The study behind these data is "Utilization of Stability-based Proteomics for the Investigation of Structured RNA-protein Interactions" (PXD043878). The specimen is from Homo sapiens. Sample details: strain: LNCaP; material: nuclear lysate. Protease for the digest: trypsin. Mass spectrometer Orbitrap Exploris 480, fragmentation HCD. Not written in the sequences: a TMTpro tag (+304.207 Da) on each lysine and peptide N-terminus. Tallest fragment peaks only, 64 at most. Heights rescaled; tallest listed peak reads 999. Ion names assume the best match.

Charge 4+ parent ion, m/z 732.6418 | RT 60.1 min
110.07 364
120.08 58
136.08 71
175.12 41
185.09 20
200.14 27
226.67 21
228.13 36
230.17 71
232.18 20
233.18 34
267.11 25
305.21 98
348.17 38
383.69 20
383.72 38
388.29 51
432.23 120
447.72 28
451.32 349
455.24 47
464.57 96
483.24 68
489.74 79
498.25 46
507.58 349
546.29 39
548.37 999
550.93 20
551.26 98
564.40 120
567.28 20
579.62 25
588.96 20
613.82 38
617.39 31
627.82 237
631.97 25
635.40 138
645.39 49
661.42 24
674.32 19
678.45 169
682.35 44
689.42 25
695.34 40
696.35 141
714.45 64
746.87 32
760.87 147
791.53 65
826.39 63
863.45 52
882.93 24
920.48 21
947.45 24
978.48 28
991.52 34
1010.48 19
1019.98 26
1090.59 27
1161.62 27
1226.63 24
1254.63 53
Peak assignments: [(451.32, "y1+"), (564.40, "y2+"), (678.45, "y3+"), (791.53, "y4+"), (863.45, "b5+"), (432.23, "b5++"), (978.48, "b6+"), (489.74, "b6++"), (546.29, "b7++"), (1254.63, "b8+"), (627.82, "b8++"), (696.35, "b9++"), (464.57, "b9+++"), (760.87, "b10++"), (507.58, "b10+++"), (826.39, "b11++"), (551.26, "b11+++"), (882.93, "b12++"), (588.96, "b12+++"), (947.45, "b13++"), (631.97, "b13+++"), (661.42, "y3-NH3+"), (1010.48, "b15-H2O++"), (1226.63, "a8+"), (200.14, "internal IN-CO"), (228.13, "internal IN"), (267.11, "internal HE"), (110.07, "immonium H"), (136.08, "immonium Y"), (305.21, "intact tag")]
Proposed peptides:
1) TREGN(+0.98)DLYHEMIESGVINLK | high
PTMs: deamidation on N5; Formula: C115[13C]14H209N29[15N]4O41S; Calculated mass: 2926.5356 Da; Cleavages seen: 13 of 19; Protein match: ATP synthase F(1) complex subunit beta, mitochondrial (ATP5F1B, P06576); Residues: 240-259; Residues the ladder does not order: T1-N5, S14-V16